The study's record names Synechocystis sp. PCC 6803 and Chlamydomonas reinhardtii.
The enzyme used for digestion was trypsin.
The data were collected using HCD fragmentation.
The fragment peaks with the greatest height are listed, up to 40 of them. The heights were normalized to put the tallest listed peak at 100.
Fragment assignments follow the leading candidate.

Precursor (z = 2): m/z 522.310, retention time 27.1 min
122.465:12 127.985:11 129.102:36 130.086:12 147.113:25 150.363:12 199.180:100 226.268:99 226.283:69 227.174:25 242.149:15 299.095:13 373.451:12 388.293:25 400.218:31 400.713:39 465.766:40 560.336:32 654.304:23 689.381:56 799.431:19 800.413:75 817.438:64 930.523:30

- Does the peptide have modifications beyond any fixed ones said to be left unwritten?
  The answer is no.

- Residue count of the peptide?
  9 residues in total.

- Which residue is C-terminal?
  It is lysine (K).

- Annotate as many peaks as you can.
  147.113 (y1 +K), 388.293 (y3 +KI), 560.336 (y5 +GD), 689.381 (y6 +E), 817.438 (y7 +Q), 930.523 (y8 +L), 465.766 (y8++), 227.174 (b2 +IL), 129.102 (y1-H2O), 130.086 (y1-NH3), 799.431 (y7-H2O), 800.413 (y7-NH3), 400.218 (y7-H2O++), 400.713 (y7-NH3++), 199.180 (a2), 242.149 (int LQ)

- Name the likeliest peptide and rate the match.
  ILQEGDKIK
Estimated probability: 99%
Other candidates: nothing close